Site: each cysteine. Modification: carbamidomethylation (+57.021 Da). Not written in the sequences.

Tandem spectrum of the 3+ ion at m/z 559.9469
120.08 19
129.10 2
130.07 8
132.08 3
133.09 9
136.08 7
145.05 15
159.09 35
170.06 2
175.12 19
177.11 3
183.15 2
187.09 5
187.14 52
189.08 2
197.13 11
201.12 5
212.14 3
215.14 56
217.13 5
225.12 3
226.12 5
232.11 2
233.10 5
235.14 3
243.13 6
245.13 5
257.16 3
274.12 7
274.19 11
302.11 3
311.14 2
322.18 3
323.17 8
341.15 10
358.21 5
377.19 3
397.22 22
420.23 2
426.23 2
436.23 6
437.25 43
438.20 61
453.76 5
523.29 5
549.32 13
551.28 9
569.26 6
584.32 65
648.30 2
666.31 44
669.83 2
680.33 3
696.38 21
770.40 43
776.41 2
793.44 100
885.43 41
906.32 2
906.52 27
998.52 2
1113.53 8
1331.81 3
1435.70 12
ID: ELPPQDIDWFYVR - firm
Monoisotopic mass: 1676.8199 Da | Intensity explained: 60% | Bonds covered: 10 of 12 | From protein: 40S ribosomal protein S19 (BJF96_g7062, A0A2J8BY13) | Protein's organism: Verticillium dahliae | Precursor neutral mass: 1676.819 Da | Order not fixed by the main ion series: E1-L2, P4-Q5
Peak assignments: 584.32: y4; 438.20: internal-PPQD; 215.14: a2; 666.31: internal-PPQDID; 437.25: y3; 770.40: y5; 885.43: y6; 159.09: immonium W; 175.12: y1; 120.08: immonium F; 1435.70: y11; 274.19: y2; 341.15: internal-PQD; 551.28: internal-PPQDI; 323.17: internal-PPQ; 1113.53: y8; 136.08: immonium Y; 274.12: internal-DW-CO; 243.13: b2; 569.26: internal-PQDID; 226.12: internal-PQ; 680.33: b6; 302.11: internal-DW; 257.16: y2-NH3; 322.18: b3-H2O; 377.19: y5-NH3++; 225.12: b2-H2O; 998.52: y7; 669.83: y10++; 420.23: y3-NH3; 311.14: internal-FY

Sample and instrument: This one is from Verticillium dahliae JR2. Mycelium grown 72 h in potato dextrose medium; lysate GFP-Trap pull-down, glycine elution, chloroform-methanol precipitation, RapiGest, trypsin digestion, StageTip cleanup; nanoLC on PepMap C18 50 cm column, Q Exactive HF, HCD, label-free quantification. Conditions of this sample: strain: JR2; material: mycelium; medium: potato dextrose medium; time: 72 h growth; extract: GFP-Trap affinity pull-down. Peptides were generated by digestion with trypsin. Instrument used: Q Exactive HF. The software merged each recognised isotope cluster into one peak at charge 1.